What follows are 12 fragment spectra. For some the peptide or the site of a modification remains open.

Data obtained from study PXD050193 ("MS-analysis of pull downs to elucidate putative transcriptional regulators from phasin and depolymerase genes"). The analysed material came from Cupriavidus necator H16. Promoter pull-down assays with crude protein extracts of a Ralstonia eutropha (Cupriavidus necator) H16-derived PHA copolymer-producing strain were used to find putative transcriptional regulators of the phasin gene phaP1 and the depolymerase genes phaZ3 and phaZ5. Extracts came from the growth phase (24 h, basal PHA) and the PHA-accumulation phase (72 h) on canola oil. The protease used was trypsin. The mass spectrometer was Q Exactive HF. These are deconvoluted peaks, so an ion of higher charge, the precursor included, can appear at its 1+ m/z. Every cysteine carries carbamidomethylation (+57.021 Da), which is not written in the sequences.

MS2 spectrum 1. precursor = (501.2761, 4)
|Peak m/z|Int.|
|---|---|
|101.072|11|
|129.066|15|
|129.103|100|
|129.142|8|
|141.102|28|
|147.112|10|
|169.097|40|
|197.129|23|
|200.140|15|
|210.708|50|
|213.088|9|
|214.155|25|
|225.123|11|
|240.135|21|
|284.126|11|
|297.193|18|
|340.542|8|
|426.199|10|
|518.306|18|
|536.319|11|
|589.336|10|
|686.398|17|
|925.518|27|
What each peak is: 147.112 [y1 +K], 518.306 [y5], 589.336 [y6 +A], 686.398 [y7 +P], 925.518 [y10 +PAA], 129.103 [y1-H2O], 225.123 [b2-NH3], 101.072 [a1], 214.155 [a2], 240.135 [internal AAP], 297.193 [internal PAK], 426.199 [internal PDAAA], 536.319 [internal PAKPAA]
Possible peptides: {"QLNPDAAAPAKPAAPAGTGRK": 0.90}
Molecular formula: C86H144N28O27 | Theoretical neutral mass: 2001.0756 Da | Explained intensity: 58% | Measured neutral mass: 2001.075 Da

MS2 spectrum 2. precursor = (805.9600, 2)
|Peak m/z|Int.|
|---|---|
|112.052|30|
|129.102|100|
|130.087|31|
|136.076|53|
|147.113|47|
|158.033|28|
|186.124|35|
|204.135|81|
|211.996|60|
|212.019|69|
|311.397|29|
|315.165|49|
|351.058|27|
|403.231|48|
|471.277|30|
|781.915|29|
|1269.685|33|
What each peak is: 147.113 [y1 +K], 204.135 [y2 +G], 403.231 [y4 +AQ], 186.124 [b2 +GK], 129.102 [y1-H2O], 130.087 [y1-NH3], 315.165 [y3-NH3]
Possible peptides: {"GKRPGWLTQALAQGK": 0.90}
Molecular formula: C72H119N23O19 | Theoretical neutral mass: 1609.9053 Da | Explained intensity: 50% | Measured neutral mass: 1609.905 Da

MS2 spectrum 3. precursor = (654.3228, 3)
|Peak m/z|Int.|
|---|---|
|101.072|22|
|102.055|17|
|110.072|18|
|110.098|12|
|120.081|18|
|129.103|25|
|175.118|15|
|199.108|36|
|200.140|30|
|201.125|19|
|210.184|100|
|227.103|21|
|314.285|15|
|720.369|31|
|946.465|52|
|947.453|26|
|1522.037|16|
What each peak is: 175.118 [y1 +R], 720.369 [y6], 946.465 [y8 +PE], 201.125 [b2 +LS], 102.055 [immonium E]
Possible peptides: {"LSSIAEEEGVPEATEMIR": 0.60}
Measured neutral mass: 1959.947 Da

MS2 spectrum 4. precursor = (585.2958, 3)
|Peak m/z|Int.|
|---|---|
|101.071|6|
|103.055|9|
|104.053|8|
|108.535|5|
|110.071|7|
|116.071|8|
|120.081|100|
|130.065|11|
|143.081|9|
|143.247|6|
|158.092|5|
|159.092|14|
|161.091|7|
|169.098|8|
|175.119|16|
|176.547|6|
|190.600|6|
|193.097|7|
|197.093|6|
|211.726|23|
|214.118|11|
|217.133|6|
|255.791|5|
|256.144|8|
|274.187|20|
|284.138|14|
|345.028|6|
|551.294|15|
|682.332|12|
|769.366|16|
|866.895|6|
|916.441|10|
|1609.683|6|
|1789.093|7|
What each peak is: 175.119 [y1 +R], 551.294 [y5], 682.332 [y6 +M], 769.366 [y7 +S], 916.441 [y8 +F], 214.118 [b2 +VN], 158.092 [y1-NH3], 197.093 [b2-NH3], 256.144 [internal PW-CO], 284.138 [internal PW], 104.053 [immonium M], 120.081 [immonium F], 159.092 [immonium W]
Possible peptides: {"VNLDPWLFSMGVGYR": 0.90}
Molecular formula: C82H120N20O21S | Theoretical neutral mass: 1752.8658 Da | Explained intensity: 57% | Measured neutral mass: 1752.866 Da

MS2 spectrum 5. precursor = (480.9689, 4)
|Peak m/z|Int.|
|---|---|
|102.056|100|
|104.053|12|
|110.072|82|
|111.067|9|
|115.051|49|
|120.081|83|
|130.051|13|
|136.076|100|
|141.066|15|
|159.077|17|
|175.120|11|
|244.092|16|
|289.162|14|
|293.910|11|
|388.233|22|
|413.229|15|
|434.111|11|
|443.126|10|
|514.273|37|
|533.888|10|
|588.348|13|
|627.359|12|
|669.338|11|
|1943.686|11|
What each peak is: 175.120 [y1 +R], 413.229 [y3 +HT], 514.273 [y4 +T], 627.359 [y5 +L], 115.051 [b2 +GG], 244.092 [b3 +E], 102.056 [immonium E], 104.053 [immonium M], 110.072 [immonium H], 120.081 [immonium F], 136.076 [immonium Y]
Possible peptides: {"GGEVMHDEFEYLTHTR": 0.90}
Molecular formula: C83H121N23O28S | Theoretical neutral mass: 1919.8472 Da | Explained intensity: 76% | Measured neutral mass: 1919.846 Da

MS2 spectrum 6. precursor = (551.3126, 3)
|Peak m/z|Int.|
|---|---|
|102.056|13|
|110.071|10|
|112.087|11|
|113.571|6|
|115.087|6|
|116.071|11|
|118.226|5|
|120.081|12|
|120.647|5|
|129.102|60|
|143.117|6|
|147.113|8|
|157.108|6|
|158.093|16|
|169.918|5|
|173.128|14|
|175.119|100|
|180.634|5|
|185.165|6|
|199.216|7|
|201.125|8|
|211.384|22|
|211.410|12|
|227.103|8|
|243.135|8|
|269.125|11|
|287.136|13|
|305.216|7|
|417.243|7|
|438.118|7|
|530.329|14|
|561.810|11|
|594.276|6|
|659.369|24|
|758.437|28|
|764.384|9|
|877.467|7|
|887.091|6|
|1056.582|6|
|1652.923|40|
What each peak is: 175.119 [y1 +R], 417.243 [y3 +IE], 530.329 [y4 +I], 659.369 [y5 +E], 758.437 [y6 +V], 561.810 [b10^2], 157.108 [y1-H2O], 158.093 [y1-NH3], 287.136 [y2-NH3], 764.384 [b7-NH3], 877.467 [b8-NH3], 227.103 [internal PE], 243.135 [internal EI], 102.056 [immonium E], 112.087 [immonium R-NH3]
Possible peptides: {"RGRPEGQIVEIIER": 0.90}
Molecular formula: C70H122N24O22 | Theoretical neutral mass: 1650.9166 Da | Explained intensity: 48% | Measured neutral mass: 1650.916 Da

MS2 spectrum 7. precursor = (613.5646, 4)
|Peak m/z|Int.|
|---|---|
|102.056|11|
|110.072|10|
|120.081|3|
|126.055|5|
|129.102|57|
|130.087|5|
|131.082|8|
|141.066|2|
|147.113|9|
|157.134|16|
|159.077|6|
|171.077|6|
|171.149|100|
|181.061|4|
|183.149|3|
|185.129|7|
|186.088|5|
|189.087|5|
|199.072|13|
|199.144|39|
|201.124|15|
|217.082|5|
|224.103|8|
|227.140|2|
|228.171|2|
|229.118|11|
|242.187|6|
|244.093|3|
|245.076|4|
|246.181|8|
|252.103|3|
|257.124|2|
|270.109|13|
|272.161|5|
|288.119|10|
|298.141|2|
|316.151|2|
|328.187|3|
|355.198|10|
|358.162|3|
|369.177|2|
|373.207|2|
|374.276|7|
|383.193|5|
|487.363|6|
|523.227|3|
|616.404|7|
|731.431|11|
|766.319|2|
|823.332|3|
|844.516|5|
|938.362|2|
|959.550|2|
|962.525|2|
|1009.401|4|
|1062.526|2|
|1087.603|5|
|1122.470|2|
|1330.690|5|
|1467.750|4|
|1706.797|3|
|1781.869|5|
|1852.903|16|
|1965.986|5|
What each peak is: 147.113 [y1 +K], 246.181 [y2 +V], 374.276 [y3 +K], 487.363 [y4 +L], 616.404 [y5 +E], 731.431 [y6 +D], 844.516 [y7 +I], 959.550 [y8 +D], 1087.603 [y10 +GA], 1330.690 [y12 +NE], 1467.750 [y13 +H], 1781.869 [y16 +NAE], 1852.903 [y17 +A], 1965.986 [y18 +I], 1062.526 [y20^2 +SA], 199.144 [b2 +VV], 328.187 [b3 +E], 129.102 [y1-H2O], 130.087 [y1-NH3], 228.171 [y2-H2O], 171.149 [a2], 131.082 [internal SA-CO], 141.066 [internal SA-H2O], 157.134 [internal AI-CO], 159.077 [internal SA], 185.129 [internal AI], 186.088 [internal AN], 189.087 [internal ES-CO], 199.072 [internal ES-H2O], 201.124 [internal VE-CO], 217.082 [internal ES], 229.118 [internal VE], 242.187 [internal LK], 244.093 [internal NE], 245.076 [internal DE], 257.124 [internal ANA], 270.109 [internal ESA-H2O], 272.161 [internal SAI], 288.119 [internal ESA], 298.141 [internal VES-H2O], 316.151 [internal VES], 358.162 [internal IDE], 102.056 [immonium E], 110.072 [immonium H]
Possible peptides: {"VVESAIANAEHNEGADIDELKVK": 0.99}
Molecular formula: C104H171N29O39 | Theoretical neutral mass: 2450.2289 Da | Explained intensity: 86% | Measured neutral mass: 2450.229 Da

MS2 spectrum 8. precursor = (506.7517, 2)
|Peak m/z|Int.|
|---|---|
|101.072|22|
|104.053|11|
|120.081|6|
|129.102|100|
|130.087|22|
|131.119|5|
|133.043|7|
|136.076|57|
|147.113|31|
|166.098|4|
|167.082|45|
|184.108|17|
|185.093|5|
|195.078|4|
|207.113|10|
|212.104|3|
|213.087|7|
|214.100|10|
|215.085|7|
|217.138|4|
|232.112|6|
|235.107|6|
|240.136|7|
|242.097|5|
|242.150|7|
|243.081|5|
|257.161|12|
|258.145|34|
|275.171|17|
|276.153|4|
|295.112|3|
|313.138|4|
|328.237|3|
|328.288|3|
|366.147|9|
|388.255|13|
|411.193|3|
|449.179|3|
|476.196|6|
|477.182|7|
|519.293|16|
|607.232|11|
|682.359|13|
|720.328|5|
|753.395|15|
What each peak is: 147.113 [y1 +K], 275.171 [y2 +Q], 388.255 [y3 +I], 519.293 [y4 +M], 682.359 [y5 +Y], 753.395 [y6 +A], 129.102 [y1-H2O], 130.087 [y1-NH3], 257.161 [y2-H2O], 258.145 [y2-NH3], 242.097 [b2-H2O], 243.081 [b2-NH3], 476.196 [b4-H2O], 477.182 [b4-NH3], 607.232 [b5-H2O], 101.072 [a1], 232.112 [a2], 207.113 [internal AY-CO], 235.107 [internal AY], 242.150 [internal IQ], 295.112 [internal YM], 366.147 [internal MAY], 104.053 [immonium M], 136.076 [immonium Y]
Possible peptides: {"QMAYMIQK": 0.99}
Molecular formula: C44H73N11O12S2 | Theoretical neutral mass: 1011.4882 Da | Explained intensity: 74% | Measured neutral mass: 1011.489 Da

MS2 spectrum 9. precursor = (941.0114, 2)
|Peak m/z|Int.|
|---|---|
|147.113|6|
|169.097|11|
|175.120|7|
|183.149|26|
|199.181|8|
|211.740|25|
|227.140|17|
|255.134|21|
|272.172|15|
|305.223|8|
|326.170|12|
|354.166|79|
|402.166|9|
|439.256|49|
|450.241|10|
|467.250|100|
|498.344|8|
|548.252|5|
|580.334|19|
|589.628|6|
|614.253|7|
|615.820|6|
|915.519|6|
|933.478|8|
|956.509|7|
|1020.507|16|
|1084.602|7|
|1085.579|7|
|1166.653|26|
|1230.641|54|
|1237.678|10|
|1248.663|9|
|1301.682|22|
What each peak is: 147.113 [y1 +K], 450.241 [y4 +GM[+15.9949]V], 933.478 [y9], 1020.507 [y10 +S], 1230.641 [y12 +PI], 615.820 [y12^2], 1301.682 [y13 +A], 354.166 [b3 +[-17.0265]-QEL], 467.250 [b4 +L], 580.334 [b5 +I], 956.509 [y10-CH4SO], 1166.653 [y12-CH4SO], 326.170 [a3], 439.256 [a4], 169.097 [internal AP]
Possible peptides: {"[-17.0265]-QELLIAPISAGQQVGM[+15.9949]VK": 0.90}
Molecular formula: C83H141N21O26S | Theoretical neutral mass: 1880.0077 Da | Explained intensity: 68% | Measured neutral mass: 1880.008 Da

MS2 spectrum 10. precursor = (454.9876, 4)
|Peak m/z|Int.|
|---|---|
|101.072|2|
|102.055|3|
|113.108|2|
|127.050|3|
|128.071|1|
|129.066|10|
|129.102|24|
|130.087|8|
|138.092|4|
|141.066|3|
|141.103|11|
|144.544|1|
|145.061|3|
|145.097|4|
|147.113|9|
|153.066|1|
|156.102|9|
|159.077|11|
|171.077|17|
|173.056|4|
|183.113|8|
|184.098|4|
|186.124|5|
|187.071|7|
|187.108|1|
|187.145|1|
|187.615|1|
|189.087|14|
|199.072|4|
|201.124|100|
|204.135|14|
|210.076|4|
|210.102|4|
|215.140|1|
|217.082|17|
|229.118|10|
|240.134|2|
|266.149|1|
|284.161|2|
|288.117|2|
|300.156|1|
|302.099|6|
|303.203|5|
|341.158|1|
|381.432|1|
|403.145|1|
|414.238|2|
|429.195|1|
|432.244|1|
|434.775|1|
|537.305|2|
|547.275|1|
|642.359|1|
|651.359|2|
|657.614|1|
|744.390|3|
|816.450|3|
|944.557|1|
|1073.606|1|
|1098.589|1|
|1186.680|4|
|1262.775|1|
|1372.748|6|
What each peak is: 147.113 [y1 +K], 204.135 [y2 +G], 303.203 [y3 +V], 432.244 [y4 +E], 547.275 [y5 +D], 816.450 [y7 +LR], 944.557 [y8 +K], 1073.606 [y9 +E], 537.305 [y9^2], 1186.680 [y10 +L], 651.359 [y11^2 +D], 1372.748 [y12 +A], 744.390 [y13^2 +D], 229.118 [b2 +DL], 129.102 [y1-H2O], 130.087 [y1-NH3], 186.124 [y2-H2O], 187.108 [y2-NH3], 414.238 [y4-H2O], 642.359 [y11-H2O^2], 201.124 [a2], 159.077 [internal DA-CO], 187.071 [internal DA], 187.145 [internal LT-CO], 189.087 [internal TD-CO], 199.072 [internal TD-H2O], 215.140 [internal LT], 217.082 [internal TD], 300.156 [internal ADL], 302.099 [internal DAD], 403.145 [internal TDAD], 102.055 [immonium E]
Possible peptides: {"DLTDADLEKLRDEVGK": 0.99}
Molecular formula: C76H129N21O30 | Theoretical neutral mass: 1815.9214 Da | Explained intensity: 71% | Measured neutral mass: 1815.921 Da

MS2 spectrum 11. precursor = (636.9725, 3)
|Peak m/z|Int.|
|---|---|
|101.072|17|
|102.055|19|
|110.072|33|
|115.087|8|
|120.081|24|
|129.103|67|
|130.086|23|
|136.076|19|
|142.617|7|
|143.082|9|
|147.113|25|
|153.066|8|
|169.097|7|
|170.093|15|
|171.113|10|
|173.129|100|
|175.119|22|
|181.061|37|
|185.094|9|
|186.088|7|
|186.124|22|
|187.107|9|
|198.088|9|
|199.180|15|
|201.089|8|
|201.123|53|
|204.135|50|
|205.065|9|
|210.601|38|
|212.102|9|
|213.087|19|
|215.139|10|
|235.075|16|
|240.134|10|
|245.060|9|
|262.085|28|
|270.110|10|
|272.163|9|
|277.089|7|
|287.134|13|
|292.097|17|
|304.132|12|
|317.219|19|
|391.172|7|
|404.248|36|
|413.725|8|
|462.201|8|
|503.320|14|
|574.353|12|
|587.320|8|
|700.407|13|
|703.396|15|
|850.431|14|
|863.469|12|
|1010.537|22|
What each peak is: 147.113 [y1 +K], 204.135 [y2 +G], 317.219 [y3 +L], 404.248 [y4 +S], 503.320 [y5 +V], 574.353 [y6 +A], 703.396 [y7 +E], 850.431 [y8 +M[+15.9949]], 201.123 [b2 +SL], 272.163 [b3 +A], 129.103 [y1-H2O], 130.086 [y1-NH3], 186.124 [y2-H2O], 187.107 [y2-NH3], 173.129 [a2], 270.110 [internal PDG], 292.097 [internal SM[+15.9949]G], 304.132 [internal M[+15.9949]GV], 101.072 [immonium Q], 102.055 [immonium E]
Possible peptides: {"SLASM[+15.9949]GVPDGQM[+15.9949]EAVSLGK": 0.99}
Molecular formula: C78H133N21O30S2 | Theoretical neutral mass: 1907.8969 Da | Explained intensity: 52% | Measured neutral mass: 1907.896 Da

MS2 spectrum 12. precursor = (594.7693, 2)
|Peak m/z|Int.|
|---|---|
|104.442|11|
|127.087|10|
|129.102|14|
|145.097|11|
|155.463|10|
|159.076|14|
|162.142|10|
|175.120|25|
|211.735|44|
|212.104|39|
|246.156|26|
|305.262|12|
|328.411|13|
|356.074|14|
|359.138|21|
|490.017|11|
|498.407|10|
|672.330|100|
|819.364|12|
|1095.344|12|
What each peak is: 175.120 [y1 +R], 246.156 [y2 +A], 672.330 [y6], 819.364 [y7 +M[+15.9949]], 159.076 [b2 +TG], 212.104 [internal PN], 359.138 [internal PNM[+15.9949]]
Possible peptides: {"TGPNM[+15.9949]PEAEAR": 0.99}
Molecular formula: C47H77N15O19S | Theoretical neutral mass: 1187.5241 Da | Explained intensity: 57% | Measured neutral mass: 1187.524 Da